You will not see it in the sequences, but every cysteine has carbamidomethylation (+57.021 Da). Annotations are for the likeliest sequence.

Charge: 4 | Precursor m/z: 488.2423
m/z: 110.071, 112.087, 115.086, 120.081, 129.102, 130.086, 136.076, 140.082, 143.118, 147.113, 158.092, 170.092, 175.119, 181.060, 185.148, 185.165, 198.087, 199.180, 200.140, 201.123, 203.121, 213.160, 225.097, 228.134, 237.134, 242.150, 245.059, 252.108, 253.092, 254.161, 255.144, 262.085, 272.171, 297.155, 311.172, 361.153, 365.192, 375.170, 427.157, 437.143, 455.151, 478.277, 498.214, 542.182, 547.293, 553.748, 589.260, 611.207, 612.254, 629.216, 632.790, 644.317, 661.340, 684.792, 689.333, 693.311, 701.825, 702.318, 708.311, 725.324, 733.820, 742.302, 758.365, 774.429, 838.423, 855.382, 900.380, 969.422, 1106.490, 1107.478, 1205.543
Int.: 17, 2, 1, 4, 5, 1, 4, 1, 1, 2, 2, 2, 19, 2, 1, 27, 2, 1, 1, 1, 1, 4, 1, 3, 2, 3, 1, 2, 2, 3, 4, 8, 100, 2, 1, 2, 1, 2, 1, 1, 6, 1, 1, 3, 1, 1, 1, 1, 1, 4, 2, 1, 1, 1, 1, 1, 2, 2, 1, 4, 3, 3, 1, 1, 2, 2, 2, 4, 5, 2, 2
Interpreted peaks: 110.071 [imm(H)], 112.087 [imm(R-NH3)], 158.092 [y1-NH3], 175.119 [y1], 185.165 [a2], 200.140 [int. IN-CO], 201.123 [int. LS], 213.160 [b2], 225.097 [int. SH], 228.134 [int. IN], 237.134 [int. VH], 252.108 [int. HN], 253.092 [int. HD], 254.161 [y2-H2O], 255.144 [y2-NH3], 262.085 [int. NM(ox)], 272.171 [y2], 361.153 [int. NM(ox)V], 365.192 [int. HNL], 375.170 [int. INM(ox)], 427.157 [int. SSHD], 455.151 [int. HDSD], 478.277 [int. HNLL], 498.214 [int. NM(ox)VH], 589.260 [y5], 689.333 [y12^2], 708.311 [y6-H2O], 900.380 [y8]
ID: VINM(ox)VHNLLSSHDSDPR
Certainty: 0.90
Modified residues: oxidation on M4
Chemical formula: C81H132N26O28S
Theoretical neutral mass: 1948.9425 Da
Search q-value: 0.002
Source protein: Dedicator of cytokinesis protein 7 (DOCK7, Q96N67)
Residues: 1212-1228
Species: Homo sapiens
Neutral mass: 1948.940 Da
Order taken from the database: V1-I2, N3-V5, H6-L9, S10-H12, D13-D15

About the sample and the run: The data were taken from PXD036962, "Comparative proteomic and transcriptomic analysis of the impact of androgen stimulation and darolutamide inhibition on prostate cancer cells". Taxon: Homo sapiens. Experimental condition: strain: VCaP; material: prostate cancer cell line. Cleaved with trypsin. Fragmentation by HCD; spectra measured on Q Exactive Plus.